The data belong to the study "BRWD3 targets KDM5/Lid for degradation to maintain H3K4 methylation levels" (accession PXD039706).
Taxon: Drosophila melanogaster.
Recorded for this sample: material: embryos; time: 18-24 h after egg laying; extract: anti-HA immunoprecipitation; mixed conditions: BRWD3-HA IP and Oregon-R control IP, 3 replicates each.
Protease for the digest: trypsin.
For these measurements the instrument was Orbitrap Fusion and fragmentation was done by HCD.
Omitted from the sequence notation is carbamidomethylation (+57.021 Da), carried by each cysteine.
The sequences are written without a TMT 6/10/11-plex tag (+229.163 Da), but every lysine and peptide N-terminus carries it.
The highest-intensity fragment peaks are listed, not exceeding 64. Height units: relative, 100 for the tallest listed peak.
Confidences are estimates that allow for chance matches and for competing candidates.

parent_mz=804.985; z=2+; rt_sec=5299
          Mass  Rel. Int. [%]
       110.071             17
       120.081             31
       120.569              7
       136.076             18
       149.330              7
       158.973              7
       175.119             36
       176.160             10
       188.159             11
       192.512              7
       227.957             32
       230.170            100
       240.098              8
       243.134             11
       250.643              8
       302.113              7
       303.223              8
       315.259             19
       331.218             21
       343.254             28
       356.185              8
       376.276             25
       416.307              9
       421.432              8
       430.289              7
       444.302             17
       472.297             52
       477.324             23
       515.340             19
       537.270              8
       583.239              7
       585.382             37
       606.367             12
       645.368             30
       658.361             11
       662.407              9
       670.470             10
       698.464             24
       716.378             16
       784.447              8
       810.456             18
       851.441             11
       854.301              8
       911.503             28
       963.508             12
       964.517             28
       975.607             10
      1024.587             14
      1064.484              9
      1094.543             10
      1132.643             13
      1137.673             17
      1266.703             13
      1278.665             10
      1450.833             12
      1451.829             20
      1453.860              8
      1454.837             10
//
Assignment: LELLTGFETK (confidence 99%)
Modified residues: only the fixed ones
Chemical formula: C69[13C]8H127N13[15N]2O21
Calculated mass: 1607.9540 Da
Matched intensity: 49%
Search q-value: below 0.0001
Species: Drosophila melanogaster
Precursor neutral mass: 1607.955 Da
Stretches of unproven order: G6-F7
Fragment matches: y1 (376.276), y2 (477.324), y3 (606.367), y5 (810.456), y6 (911.503), y7 (1024.587), y8 (1137.673), y9 (1266.703), b1 (343.254), b2 (472.297), b3 (585.382), b4 (698.464), b8 (1132.643), a1 (315.259), a2 (444.302), a4 (670.470), F immonium (120.081), tag ion (230.170)